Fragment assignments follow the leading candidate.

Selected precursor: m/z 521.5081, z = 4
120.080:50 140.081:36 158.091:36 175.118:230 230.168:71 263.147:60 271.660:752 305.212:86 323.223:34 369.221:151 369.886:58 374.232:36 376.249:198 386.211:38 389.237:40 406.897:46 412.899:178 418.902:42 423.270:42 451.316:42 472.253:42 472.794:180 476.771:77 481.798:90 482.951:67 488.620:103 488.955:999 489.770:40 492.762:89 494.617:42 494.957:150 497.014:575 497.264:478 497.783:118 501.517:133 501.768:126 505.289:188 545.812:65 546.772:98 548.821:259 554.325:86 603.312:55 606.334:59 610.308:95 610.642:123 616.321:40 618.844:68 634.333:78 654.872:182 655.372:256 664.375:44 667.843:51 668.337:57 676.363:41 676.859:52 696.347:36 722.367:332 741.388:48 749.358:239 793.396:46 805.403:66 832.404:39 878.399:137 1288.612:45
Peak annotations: 175.118 -> y1, 271.660 -> y4^2, 546.772 -> y8^2, 603.312 -> y9^2, 376.249 -> b1, 505.289 -> b2, 634.333 -> b3, 749.358 -> b4, 878.399 -> b5, 158.091 -> y1-NH3, 263.147 -> y4-NH3^2, 497.783 -> y8-H3PO4^2, 554.325 -> y9-H3PO4^2, 618.844 -> y10-H3PO4^2, 676.363 -> y11-H3PO4^2, 805.403 -> y13-H3PO4^2, 616.321 -> b3-H2O, 722.367 -> b10-H3PO4^2, 606.334 -> a3, 497.014 -> p-H3PO4^4, 305.212 -> intact tag, 497.264 -> p-H3PO4^4 13C, 676.859 -> y11-H3PO4^2 13C
Top hit: [TMTpro]-AEEDEILNRS[Phospho]PRNR
Reliability: 99%
Close rivals: none close
Mass error: -7.0 ppm
Matched intensity: 48%
Bond coverage: 8 of 13
Order taken from the database: L7-S10, P11-N13

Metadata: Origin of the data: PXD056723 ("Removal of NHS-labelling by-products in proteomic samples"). Species in the dataset: Homo sapiens and Bos taurus. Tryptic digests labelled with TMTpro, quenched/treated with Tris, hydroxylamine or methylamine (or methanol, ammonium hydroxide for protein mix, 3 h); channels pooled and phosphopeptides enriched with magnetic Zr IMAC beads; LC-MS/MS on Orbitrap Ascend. Recorded for this sample: strain: Expi293; material: cell line tryptic peptides; treatment: pooled quench conditions; extract: phosphopeptide enriched (Zr IMAC); pooled channels: Tris, hydroxylamine, methylamine quench. Enzyme used for proteolysis: trypsin. Acquisition details: instrument Orbitrap Ascend, fragmentation HCD.